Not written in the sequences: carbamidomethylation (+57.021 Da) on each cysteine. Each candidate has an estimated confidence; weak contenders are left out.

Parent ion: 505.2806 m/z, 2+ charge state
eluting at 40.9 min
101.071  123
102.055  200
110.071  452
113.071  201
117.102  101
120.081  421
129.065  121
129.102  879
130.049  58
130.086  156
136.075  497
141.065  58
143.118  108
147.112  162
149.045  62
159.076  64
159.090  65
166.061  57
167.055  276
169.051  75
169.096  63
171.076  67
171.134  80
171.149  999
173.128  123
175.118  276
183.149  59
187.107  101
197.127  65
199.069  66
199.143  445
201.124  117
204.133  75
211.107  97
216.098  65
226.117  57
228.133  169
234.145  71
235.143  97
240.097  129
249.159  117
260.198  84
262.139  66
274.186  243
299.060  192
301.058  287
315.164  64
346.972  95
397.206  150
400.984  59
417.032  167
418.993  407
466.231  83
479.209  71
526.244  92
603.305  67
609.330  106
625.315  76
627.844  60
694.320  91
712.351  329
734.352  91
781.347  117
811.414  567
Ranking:
#1 VVVSVEYSK, probability 99%
Formula: C46H76N10O15 | Monoisotopic mass: 1008.5492 Da | Protein: Solute carrier family 12 member 2 (SLC12A2, P55011) | Residues: 950-958 | Precursor neutral mass: 1008.547 Da | Peptide ends: one end was not made by the enzyme | Residues whose order the peaks leave open: none
Annotated peaks:
a2: 171.149
y1-18: 129.102
y7: 811.414
imm. Y: 136.075
b2: 199.143
y6: 712.351
imm. E: 102.055
y1: 147.112
y1-17: 130.086
y3: 397.206
y4: 526.244
y5: 625.315
y2: 234.145
int(SVEY): 479.209

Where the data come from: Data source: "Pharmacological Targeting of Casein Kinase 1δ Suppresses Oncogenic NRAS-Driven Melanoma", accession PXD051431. The sample was taken from Homo sapiens. Recorded for this sample: material: cells; treatment: bait: FLAG-S-USP46; extract: tandem affinity purification (anti-FLAG then S-protein). Digestion: trypsin. The instrument was Q Exactive, and the fragmentation method was HCD.